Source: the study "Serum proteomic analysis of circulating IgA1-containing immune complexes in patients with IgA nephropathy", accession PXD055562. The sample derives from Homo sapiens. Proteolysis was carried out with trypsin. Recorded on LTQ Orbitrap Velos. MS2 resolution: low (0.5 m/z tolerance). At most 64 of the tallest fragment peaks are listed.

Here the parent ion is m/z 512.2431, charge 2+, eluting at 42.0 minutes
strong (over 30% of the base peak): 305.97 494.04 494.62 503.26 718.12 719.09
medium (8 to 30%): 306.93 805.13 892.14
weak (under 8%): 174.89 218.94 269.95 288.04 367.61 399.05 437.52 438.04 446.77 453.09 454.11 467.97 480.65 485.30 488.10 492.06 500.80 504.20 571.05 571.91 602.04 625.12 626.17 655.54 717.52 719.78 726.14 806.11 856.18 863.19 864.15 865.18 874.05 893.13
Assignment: TWIEGMMR
P(correct): 0.75
Observed mass: 1022.472 Da
Assigned peaks: y1 at 174.89 | y2 at 305.97 | y4 at 494.04 | b6 at 718.12 | p-18(2+) at 503.26 | b6+i at 719.09